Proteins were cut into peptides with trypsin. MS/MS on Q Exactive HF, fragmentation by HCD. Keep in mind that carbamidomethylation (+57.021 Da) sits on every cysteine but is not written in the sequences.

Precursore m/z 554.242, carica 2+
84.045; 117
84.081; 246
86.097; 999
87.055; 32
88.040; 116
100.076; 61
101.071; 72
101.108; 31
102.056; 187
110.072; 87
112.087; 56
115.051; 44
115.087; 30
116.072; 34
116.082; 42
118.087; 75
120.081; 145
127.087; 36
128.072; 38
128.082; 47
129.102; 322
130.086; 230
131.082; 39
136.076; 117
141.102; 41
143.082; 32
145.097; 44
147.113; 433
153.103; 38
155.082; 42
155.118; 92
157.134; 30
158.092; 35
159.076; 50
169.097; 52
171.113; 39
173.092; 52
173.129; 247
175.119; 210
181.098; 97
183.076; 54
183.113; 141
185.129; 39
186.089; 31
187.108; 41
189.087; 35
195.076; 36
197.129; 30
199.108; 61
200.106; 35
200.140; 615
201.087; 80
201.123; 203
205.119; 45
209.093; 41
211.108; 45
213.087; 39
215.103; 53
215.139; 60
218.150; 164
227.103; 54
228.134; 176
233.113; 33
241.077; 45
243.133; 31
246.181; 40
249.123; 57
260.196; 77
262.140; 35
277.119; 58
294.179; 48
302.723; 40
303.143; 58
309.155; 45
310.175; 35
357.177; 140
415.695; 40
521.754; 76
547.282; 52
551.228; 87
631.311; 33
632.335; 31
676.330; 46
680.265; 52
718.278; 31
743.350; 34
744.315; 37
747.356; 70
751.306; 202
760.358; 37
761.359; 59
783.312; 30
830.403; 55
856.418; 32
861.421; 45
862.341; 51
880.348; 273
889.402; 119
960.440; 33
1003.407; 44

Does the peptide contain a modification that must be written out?
Yes, this peptide carries deamidation on N7.

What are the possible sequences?
NLEAETN(+0.98)CR
Est. probability: 0.90
Could also be: n/a

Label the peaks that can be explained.
175.119 [y1], 551.228 [y4], 680.265 [y5], 751.306 [y6], 880.348 [y7], 228.134 [b2], 357.177 [b3], 158.092 [y1-17], 862.341 [y7-18], 211.108 [b2-17], 87.055 [a1], 200.140 [a2], 84.045 [E-18 immonium], 86.097 [L/I immonium], 102.056 [E immonium], 112.087 [R-17 immonium]

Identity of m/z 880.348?
At m/z 880.348: y7, corresponding to the last 7 residues (EAETNCR), charge 1+.